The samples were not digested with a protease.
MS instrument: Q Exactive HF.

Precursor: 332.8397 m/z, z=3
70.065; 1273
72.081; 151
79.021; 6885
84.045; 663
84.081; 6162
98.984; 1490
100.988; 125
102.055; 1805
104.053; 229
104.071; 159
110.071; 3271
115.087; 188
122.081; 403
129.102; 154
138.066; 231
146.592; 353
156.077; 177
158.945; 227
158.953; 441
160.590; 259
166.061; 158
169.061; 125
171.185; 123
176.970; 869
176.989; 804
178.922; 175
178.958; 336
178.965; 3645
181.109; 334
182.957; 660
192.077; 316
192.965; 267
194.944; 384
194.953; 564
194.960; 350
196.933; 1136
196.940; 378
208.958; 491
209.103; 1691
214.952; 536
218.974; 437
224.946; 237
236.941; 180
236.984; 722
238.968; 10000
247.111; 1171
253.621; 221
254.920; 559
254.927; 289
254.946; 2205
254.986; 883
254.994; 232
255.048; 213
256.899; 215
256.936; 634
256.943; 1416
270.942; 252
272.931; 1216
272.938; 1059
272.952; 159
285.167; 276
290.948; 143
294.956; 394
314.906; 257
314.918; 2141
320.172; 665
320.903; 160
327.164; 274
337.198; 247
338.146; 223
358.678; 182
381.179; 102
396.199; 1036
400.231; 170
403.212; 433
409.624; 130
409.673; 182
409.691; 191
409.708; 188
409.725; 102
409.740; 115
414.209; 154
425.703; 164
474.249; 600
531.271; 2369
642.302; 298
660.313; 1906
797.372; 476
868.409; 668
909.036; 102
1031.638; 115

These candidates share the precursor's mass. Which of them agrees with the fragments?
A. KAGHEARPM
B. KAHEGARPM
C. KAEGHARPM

It is B, KAHEGARPM. The b and y ions that match come to 5 for A, 8 for B and 5 for C.

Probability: 99%
Peak identities: y2 at 247.111; y3 at 403.212; y4 at 474.249; y5 at 531.271; y6 at 660.313; y7 at 797.372; y8 at 868.409; b3 at 337.198; y6-18 at 642.302; y8-18^2 at 425.703; b3-17 at 320.172; b3-17^2 at 160.590; b5-17^2 at 253.621; parent-17^3 at 327.164; imm P at 70.065; imm E-18 at 84.045; imm K-17 at 84.081; imm E at 102.055; imm M at 104.053; imm H at 110.071